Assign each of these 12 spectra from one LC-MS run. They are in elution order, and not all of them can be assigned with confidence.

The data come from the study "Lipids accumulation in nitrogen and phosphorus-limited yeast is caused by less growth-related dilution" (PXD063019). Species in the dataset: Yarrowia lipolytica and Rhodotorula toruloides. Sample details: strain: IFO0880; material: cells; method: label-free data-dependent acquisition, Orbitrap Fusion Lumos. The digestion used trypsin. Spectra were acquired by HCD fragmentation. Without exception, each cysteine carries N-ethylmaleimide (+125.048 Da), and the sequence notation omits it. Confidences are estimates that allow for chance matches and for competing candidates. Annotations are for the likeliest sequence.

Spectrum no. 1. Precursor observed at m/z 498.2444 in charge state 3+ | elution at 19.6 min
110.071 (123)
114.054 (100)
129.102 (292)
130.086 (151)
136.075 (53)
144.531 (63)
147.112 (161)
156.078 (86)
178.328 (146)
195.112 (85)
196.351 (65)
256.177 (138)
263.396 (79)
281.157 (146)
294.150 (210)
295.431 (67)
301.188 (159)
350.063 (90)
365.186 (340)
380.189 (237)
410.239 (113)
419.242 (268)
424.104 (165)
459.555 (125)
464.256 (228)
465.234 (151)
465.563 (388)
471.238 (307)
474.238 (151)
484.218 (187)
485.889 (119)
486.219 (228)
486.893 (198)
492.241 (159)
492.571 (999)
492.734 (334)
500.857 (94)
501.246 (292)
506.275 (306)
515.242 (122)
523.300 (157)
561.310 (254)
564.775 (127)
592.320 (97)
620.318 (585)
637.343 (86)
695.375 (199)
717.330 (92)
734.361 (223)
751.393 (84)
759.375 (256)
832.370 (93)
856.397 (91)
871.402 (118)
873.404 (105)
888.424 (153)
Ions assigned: {"147.112": "y1 +K", "294.150": "y2 +M[Oxidation]", "365.186": "y3 +A", "464.256": "y4 +V", "561.310": "y5 +P", "281.157": "y5(2+)", "759.375": "y7 +DT[Dehydrated]", "380.189": "y7(2+)", "873.404": "y8 +N", "256.177": "b2 +RV", "419.242": "b3 +Y", "506.275": "b4 +S", "620.318": "b5 +N", "734.361": "b6 +N", "515.242": "b9(2+) +DT[Dehydrated]P", "564.775": "b10(2+) +V", "129.102": "y1-H2O", "130.086": "y1-NH3", "301.188": "y3-CH4SO", "695.375": "y7-CH4SO", "856.397": "y8-NH3", "717.330": "b6-NH3", "832.370": "b7-NH3", "592.320": "a5", "492.241": "precursor-H2O(3+)", "492.571": "precursor-NH3(3+)", "136.075": "Imm-Y"}
Plausible peptides:
1. RVYSNNDT[Dehydrated]PVAM[Oxidation]K - 65%
2. RVYSNND[Dehydrated]TPVAM[Oxidation]K - 25%
Too few site-determining ions to place the modification firmly.
Observed mass: 1491.711 Da

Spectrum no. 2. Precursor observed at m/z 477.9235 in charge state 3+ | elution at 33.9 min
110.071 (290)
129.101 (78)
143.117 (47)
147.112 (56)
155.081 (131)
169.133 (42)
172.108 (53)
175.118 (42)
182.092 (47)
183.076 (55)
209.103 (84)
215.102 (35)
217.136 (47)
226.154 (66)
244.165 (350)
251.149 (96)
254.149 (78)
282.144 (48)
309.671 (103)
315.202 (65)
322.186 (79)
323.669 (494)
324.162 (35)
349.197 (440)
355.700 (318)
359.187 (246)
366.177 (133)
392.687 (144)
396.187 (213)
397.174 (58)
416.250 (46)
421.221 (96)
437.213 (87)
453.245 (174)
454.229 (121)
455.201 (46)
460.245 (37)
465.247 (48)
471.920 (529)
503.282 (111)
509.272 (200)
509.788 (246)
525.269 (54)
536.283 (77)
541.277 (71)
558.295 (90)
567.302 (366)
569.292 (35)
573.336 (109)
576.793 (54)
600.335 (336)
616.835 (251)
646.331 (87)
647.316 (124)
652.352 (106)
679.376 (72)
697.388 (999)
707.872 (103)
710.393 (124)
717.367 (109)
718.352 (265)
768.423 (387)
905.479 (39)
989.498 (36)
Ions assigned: {"147.112": "y1 +K", "244.165": "y2 +P", "315.202": "y3 +A", "416.250": "y4 +T", "503.282": "y5 +S", "600.335": "y6 +P", "697.388": "y7 +P", "349.197": "y7(2+)", "768.423": "y8 +A", "905.479": "y9 +H", "453.245": "y9(2+)", "509.788": "y10(2+) +L", "567.302": "y11(2+) +D", "616.835": "y12(2+) +V", "652.352": "y13(2+) +A", "465.247": "b9(2+)", "129.101": "y1-H2O", "226.154": "y2-H2O", "679.376": "y7-H2O", "558.295": "y11-H2O(2+)", "182.092": "b2-H2O", "183.076": "b2-NH3", "282.144": "b3-NH3", "396.187": "b4-H2O", "397.174": "b4-NH3", "509.272": "b5-H2O", "646.331": "b6-H2O", "647.316": "b6-NH3", "323.669": "b6-H2O(2+)", "324.162": "b6-NH3(2+)", "717.367": "b7-H2O", "718.352": "b7-NH3", "359.187": "b7-H2O(2+)", "172.108": "a2", "471.920": "precursor-H2O(3+)", "209.103": "int(HA)", "215.102": "int(VD)", "251.149": "int(LH)", "322.186": "int(LHA)", "366.177": "int(DLH)", "437.213": "int(DLHA)", "454.229": "int(PPSTA)", "110.071": "Imm-H"}
Plausible peptides:
1. QAVDLHAPPSTAPK - 99%
Elemental formula: C63H102N18O20
Error: -2.2 ppm
Bonds covered: 13 of 13
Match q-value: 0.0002
Observed mass: 1430.749 Da

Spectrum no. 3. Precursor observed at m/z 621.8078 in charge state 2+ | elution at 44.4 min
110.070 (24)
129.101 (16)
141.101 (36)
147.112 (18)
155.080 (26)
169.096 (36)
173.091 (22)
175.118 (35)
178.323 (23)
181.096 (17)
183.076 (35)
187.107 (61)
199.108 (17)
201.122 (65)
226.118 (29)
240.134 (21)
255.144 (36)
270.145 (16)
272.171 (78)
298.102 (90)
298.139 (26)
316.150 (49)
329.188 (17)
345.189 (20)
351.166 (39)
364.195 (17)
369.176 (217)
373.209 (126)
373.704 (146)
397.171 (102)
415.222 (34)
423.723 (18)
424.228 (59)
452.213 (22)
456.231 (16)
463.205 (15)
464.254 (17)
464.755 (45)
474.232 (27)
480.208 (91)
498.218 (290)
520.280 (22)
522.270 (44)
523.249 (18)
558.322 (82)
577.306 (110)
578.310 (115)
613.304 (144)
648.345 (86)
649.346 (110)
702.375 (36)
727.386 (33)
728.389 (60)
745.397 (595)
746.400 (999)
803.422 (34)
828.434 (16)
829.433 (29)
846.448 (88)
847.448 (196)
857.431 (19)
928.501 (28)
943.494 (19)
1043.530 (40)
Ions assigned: {"175.118": "y1 +R", "272.171": "y2 +P", "577.306": "y5 +GFT", "648.345": "y6 +A", "745.397": "y7 +P", "846.448": "y8 +T", "423.723": "y8(2+)", "183.076": "b2 +[Glu->pyro-Glu]-EA", "298.102": "b3 +D", "397.171": "b4 +V", "498.218": "b5 +T", "255.144": "y2-NH3", "727.386": "y7-H2O", "364.195": "y7-H2O(2+)", "828.434": "y8-H2O", "464.254": "y9-H2O(2+)", "480.208": "b5-H2O", "155.080": "a2", "369.176": "a4", "141.101": "int(PA-CO)", "169.096": "int(PA)", "181.096": "int(TP-H2O)", "199.108": "int(TP)", "201.122": "int(VT)", "226.118": "int(PAG)", "270.145": "int(TPA)", "298.139": "int(DVT-H2O)", "316.150": "int(DVT)", "474.232": "int(PAGFT)"}
Plausible peptides:
1. [Glu->pyro-Glu]-EADVTPAGFTPR - 75%
2. another sequence or form - 25%
Observed mass: 1241.601 Da

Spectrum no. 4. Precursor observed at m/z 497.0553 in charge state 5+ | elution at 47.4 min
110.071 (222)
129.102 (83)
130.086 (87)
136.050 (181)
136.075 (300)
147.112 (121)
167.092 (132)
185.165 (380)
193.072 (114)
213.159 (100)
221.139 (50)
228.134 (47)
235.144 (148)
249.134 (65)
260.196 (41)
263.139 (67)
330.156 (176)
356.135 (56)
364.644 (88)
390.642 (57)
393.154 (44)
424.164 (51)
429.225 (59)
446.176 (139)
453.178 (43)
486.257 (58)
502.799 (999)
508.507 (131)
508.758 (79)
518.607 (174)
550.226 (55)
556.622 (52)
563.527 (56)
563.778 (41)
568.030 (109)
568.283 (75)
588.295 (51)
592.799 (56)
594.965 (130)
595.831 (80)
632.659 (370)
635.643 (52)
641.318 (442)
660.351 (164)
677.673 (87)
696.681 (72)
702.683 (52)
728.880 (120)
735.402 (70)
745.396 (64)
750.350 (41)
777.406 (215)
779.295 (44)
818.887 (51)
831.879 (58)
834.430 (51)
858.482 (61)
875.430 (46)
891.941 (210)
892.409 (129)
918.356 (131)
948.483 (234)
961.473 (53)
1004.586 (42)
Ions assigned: {"147.112": "y1 +K", "260.196": "y2 +L", "735.402": "y7", "1004.586": "y9 +IR", "502.799": "y9(2+)", "595.831": "y11(2+) +AD", "660.351": "y12(2+) +E", "728.880": "y13(2+) +H", "486.257": "y13(3+)", "777.406": "y14(2+) +P", "518.607": "y14(3+)", "834.430": "y15(2+) +N", "556.622": "y15(3+)", "891.941": "y16(2+) +D", "594.965": "y16(3+)", "948.483": "y17(2+) +L", "632.659": "y17(3+)", "702.683": "y19(3+) +GH[Oxidation]", "213.159": "b2 +IV", "129.102": "y1-H2O", "130.086": "y1-NH3", "568.283": "b5-H2O", "185.165": "a2", "235.144": "int(VY-CO)", "263.139": "int(VY)", "550.226": "int(PHEAD)", "110.071": "Imm-H", "136.075": "Imm-Y"}
Plausible peptides:
1. IVYGH[Oxidation]LDNPHEADIRPGASYLK - 70%
2. another sequence or form - 30%
Observed mass: 2480.240 Da

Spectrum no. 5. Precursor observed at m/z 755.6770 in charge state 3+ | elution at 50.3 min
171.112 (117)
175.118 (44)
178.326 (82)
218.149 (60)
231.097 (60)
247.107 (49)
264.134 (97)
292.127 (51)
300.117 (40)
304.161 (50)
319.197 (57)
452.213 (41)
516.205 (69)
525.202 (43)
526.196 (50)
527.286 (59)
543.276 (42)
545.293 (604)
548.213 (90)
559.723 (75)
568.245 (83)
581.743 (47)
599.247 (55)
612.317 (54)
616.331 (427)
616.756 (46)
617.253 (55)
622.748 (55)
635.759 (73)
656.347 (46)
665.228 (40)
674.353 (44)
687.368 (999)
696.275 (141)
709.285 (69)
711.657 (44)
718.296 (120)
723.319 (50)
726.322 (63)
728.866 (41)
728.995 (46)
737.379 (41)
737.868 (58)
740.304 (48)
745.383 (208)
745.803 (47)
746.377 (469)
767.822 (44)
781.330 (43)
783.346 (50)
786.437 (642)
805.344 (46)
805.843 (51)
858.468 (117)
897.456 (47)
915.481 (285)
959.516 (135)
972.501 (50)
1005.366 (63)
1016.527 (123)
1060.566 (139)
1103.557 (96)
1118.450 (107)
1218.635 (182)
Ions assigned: {"218.149": "y2 +AK", "319.197": "y3 +T", "545.293": "y5 +PE", "616.331": "y6 +A", "687.368": "y7 +A", "786.437": "y8 +V", "915.481": "y9 +E", "1016.527": "y10 +T", "1103.557": "y11 +S", "805.344": "y16(2+)", "171.112": "b2 +LG", "527.286": "y5-H2O", "543.276": "y11-H2O(2+)", "231.097": "int(TE)", "805.843": "y16(2+) isotope"}
Plausible peptides:
1. LGATANQPDAGLSTEVAAPETAK with an iron(III) ion in place of three protons (+52.911 Da); the site is not settled - 90%
Observed mass: 2264.009 Da

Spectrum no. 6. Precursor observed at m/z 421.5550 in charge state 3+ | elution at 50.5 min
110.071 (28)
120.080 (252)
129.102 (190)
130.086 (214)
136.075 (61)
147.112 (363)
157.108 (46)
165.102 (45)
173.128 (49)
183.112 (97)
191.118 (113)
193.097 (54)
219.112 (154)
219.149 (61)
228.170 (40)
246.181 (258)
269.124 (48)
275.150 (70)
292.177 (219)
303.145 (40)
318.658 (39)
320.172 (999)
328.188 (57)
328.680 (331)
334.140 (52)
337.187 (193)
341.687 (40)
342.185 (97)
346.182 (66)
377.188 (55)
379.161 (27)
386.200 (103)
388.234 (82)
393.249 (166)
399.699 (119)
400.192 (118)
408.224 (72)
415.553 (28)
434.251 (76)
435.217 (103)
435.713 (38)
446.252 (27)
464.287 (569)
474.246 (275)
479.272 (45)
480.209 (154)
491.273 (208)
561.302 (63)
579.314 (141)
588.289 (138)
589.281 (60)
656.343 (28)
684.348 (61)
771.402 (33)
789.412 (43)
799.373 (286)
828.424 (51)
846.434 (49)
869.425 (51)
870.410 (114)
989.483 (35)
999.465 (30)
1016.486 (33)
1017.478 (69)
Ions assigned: {"147.112": "y1 +K", "246.181": "y2 +V", "393.249": "y3 +F", "464.287": "y4 +A", "579.314": "y5 +D", "789.412": "y7 +N[Ammonia-loss]L", "846.434": "y8 +G", "320.172": "b2 +RY", "474.246": "b4 +PG", "684.348": "b6 +N[Ammonia-loss]L", "799.373": "b7 +D", "400.192": "b7(2+)", "870.410": "b8 +A", "435.713": "b8(2+)", "1017.478": "b9 +F", "129.102": "y1-H2O", "130.086": "y1-NH3", "228.170": "y2-H2O", "561.302": "y5-H2O", "771.402": "y7-H2O", "828.424": "y8-H2O", "303.145": "b2-NH3", "999.465": "b9-H2O", "292.177": "a2", "446.252": "a4", "989.483": "a9", "415.553": "precursor-H2O(3+)", "191.118": "int(AF-CO)", "219.112": "int(AF)", "334.140": "int(DAF)", "480.209": "int(PGN[Ammonia-loss]LD)", "120.080": "Imm-F", "136.075": "Imm-Y"}
Plausible peptides:
1. RYPGN[Ammonia-loss]LDAFVK - 35%
2. another sequence or form - 65%
Observed mass: 1261.643 Da

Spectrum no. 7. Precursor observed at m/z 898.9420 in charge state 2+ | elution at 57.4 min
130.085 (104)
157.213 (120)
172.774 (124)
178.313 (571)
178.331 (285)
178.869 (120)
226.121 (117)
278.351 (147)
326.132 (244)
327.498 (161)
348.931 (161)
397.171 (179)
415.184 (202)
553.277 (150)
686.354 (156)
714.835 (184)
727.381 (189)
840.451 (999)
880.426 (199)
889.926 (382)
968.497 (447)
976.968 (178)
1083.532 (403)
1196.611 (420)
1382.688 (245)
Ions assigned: {"840.451": "y7", "968.497": "y8 +Q", "1083.532": "y9 +D", "1196.611": "y10 +L", "1382.688": "y11 +W", "727.381": "y12(2+) +A", "415.184": "b4", "130.085": "y1-NH3", "326.132": "b3-H2O", "397.171": "b4-H2O", "889.926": "precursor-H2O(2+)"}
Plausible peptides:
1. EVDAWLDQPPRDLDK - 90%
Elemental formula: C79H121N21O27
Error: -2.6 ppm
Bonds covered: 6 of 14
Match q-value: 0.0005
Observed mass: 1795.869 Da

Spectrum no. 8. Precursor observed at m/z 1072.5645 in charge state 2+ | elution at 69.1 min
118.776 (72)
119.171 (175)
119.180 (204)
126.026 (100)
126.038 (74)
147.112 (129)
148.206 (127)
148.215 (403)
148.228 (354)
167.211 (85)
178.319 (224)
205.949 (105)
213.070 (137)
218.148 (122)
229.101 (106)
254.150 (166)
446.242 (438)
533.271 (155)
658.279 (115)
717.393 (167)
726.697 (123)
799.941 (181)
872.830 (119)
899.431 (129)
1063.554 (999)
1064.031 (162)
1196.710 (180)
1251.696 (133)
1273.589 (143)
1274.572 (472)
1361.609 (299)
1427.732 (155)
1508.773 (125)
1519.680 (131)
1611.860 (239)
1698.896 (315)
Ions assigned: {"147.112": "y1 +K", "218.148": "y2 +A", "446.242": "y4 +PM", "533.271": "y5 +S", "717.393": "y7 +LA", "1196.710": "y11", "799.941": "y15(2+)", "1427.732": "b13", "1611.860": "b15 +LA", "1698.896": "b16 +S", "1063.554": "precursor-H2O(2+)", "229.101": "int(PM)"}
Plausible peptides:
1. Q[Deamidated]SSLELSSDRPIILASPMAK - 70%
2. another sequence or form - 30%
Observed mass: 2143.114 Da

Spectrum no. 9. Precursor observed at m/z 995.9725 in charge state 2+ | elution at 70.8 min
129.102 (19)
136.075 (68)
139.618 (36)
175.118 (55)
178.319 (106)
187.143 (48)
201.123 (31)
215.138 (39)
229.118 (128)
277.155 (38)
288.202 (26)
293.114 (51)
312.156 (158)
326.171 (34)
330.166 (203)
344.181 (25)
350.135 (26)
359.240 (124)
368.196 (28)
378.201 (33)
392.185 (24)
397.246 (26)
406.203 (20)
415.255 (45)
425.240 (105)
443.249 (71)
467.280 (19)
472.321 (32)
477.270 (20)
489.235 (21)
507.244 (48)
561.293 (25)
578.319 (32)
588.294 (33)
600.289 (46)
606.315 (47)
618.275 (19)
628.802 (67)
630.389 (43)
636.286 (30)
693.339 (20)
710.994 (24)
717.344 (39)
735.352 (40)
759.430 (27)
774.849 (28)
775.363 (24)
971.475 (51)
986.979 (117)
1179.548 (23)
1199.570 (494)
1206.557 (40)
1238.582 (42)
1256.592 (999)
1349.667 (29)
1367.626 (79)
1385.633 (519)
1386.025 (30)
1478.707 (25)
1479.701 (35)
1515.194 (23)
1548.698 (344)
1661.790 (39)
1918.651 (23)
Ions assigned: {"175.118": "y1 +R", "288.202": "y2 +I", "359.240": "y3 +A", "472.321": "y4 +I", "630.389": "y6 +SA", "759.430": "y7 +E", "971.475": "y9 +D[Dehydrated]D", "1199.570": "y11 +PM", "600.289": "y11(2+)", "1256.592": "y12 +G", "628.802": "y12(2+)", "1385.633": "y13 +E", "1548.698": "y14 +Y", "774.849": "y14(2+)", "1661.790": "y15 +L", "229.118": "b2 +VE", "330.166": "b3 +T", "443.249": "b4 +L", "606.315": "b5 +Y", "735.352": "b6 +E", "1238.582": "y12-H2O", "1367.626": "y13-H2O", "312.156": "b3-H2O", "425.240": "b4-H2O", "588.294": "b5-H2O", "717.344": "b6-H2O", "201.123": "a2", "415.255": "a4", "578.319": "a5", "986.979": "precursor-H2O(2+)", "187.143": "int(TL-CO)", "215.138": "int(TL)", "277.155": "int(LY)", "293.114": "int(YE)", "326.171": "int(ETL-H2O)", "344.181": "int(ETL)", "350.135": "int(YEG)", "378.201": "int(TLY)", "507.244": "int(ETLY)", "136.075": "Imm-Y"}
Plausible peptides:
1. VETLYEGPMD[Dehydrated]DESAIAIR - 45%
2. VETLYEGPMDD[Dehydrated]ESAIAIR - 45%
3. another sequence or form - 10%
Too few site-determining ions to place the modification firmly.
Observed mass: 1989.930 Da

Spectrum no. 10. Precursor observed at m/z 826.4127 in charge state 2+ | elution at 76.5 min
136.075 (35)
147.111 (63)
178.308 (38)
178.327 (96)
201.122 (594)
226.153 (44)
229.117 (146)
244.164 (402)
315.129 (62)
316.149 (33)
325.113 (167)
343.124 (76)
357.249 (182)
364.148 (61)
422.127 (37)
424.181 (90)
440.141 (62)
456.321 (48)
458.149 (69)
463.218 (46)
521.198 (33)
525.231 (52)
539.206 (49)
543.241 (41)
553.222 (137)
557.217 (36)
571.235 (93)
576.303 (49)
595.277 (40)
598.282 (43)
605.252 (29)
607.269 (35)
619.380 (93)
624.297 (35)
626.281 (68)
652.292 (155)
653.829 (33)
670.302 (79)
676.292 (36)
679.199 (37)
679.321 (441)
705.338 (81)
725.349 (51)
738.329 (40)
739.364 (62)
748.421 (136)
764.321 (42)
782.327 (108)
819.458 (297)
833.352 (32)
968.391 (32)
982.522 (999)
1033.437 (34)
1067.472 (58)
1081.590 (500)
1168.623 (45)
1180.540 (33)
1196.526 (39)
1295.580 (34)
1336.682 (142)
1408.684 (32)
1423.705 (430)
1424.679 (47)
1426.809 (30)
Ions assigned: {"147.111": "y1 +K", "244.164": "y2 +P", "357.249": "y3 +L", "456.321": "y4 +V", "619.380": "y5 +Y", "748.421": "y6 +E", "819.458": "y7 +A", "982.522": "y8 +Y", "1081.590": "y9 +V", "1168.623": "y10 +S", "1336.682": "y12 +D[Dehydrated]A", "1423.705": "y13 +S", "229.117": "b2 +DL", "316.149": "b3 +S", "571.235": "b6 +D[Dehydrated]AS", "670.302": "b7 +V", "1033.437": "b10 +YAE", "1295.580": "b12 +YV", "226.153": "y2-H2O", "576.303": "y10-NH3(2+)", "553.222": "b6-H2O", "652.292": "b7-H2O", "201.122": "a2", "543.241": "a6", "343.124": "int(SD[Dehydrated]AS)", "364.148": "int(YAE)", "463.218": "int(VYAE)", "136.075": "Imm-Y"}
Plausible peptides:
1. DLSD[Dehydrated]ASVYAEYVLPK - 85%
2. another sequence or form - 15%
Elemental formula: C76H114N16O25
Error: -2.0 ppm
Bonds covered: 12 of 14
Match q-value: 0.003
Observed mass: 1650.811 Da

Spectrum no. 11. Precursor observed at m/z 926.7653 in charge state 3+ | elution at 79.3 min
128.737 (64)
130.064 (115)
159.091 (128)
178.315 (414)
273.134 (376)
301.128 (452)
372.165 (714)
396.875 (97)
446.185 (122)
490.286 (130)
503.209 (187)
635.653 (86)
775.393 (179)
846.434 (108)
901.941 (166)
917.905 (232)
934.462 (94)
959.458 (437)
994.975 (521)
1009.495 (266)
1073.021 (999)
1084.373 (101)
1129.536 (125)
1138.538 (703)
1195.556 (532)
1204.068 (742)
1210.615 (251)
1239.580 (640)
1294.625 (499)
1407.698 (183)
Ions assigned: {"490.286": "y4", "934.462": "y8", "1210.615": "y10 +YI", "901.941": "y16(2+)", "959.458": "y17(2+) +N[Deamidated]", "994.975": "y18(2+) +A", "1073.021": "y20(2+) +GV", "1138.538": "y21(2+) +M", "1204.068": "y22(2+) +M", "1239.580": "y23(2+) +A", "301.128": "b2 +NW", "372.165": "b3 +A", "503.209": "b4 +M", "1129.536": "y21-H2O(2+)", "1195.556": "y22-NH3(2+)", "273.134": "a2", "159.091": "Imm-W"}
Plausible peptides:
1. NWAMMGVAN[Deamidated]GQNGHVYITDLDTIEK - 80%
2. NWAMMGVANGQN[Deamidated]GHVYITDLDTIEK - 5%
Too few site-determining ions to place the modification firmly.
Observed mass: 2777.274 Da

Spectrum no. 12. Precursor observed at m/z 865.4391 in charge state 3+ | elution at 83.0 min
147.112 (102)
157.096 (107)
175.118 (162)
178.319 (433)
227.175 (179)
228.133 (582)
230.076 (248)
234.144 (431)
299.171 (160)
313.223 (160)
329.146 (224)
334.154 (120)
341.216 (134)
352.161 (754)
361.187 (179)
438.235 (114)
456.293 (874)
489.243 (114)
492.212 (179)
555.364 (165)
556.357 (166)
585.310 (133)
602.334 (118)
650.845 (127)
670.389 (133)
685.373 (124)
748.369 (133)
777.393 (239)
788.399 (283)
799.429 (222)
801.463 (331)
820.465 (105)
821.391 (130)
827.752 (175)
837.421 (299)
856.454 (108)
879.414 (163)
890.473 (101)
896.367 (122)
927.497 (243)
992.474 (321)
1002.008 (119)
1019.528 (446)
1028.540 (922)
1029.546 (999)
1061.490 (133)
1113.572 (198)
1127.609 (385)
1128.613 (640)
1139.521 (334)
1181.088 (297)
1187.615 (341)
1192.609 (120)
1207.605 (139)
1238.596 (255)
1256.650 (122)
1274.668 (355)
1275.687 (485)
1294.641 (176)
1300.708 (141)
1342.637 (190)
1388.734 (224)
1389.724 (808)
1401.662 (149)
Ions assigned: {"147.112": "y1 +K", "234.144": "y2 +S", "879.414": "y7", "1207.605": "y10 +SQI", "1294.641": "y11 +S", "788.399": "y14(2+) +PAI", "1002.008": "y18(2+)", "1192.609": "y21(2+) +FAY", "827.752": "y22(3+) +P", "777.393": "b7", "890.473": "b8 +L", "1019.528": "b9 +E", "1187.615": "b11 +PA", "1300.708": "b12 +I", "1181.088": "b21(2+)"}
Plausible peptides:
1. LPFAYNALEPAISSQIM[Oxidation]E[Dehydrated]LHHSK - 35%
2. LPFAYNALEPAISSQIME[Dehydrated]LH[Oxidation]HSK - 25%
3. LPFAYNALEPAISSQIME[Dehydrated]LHH[Oxidation]SK - 25%
4. another sequence or form - 15%
Too few site-determining ions to place the modification firmly.
Observed mass: 2593.295 Da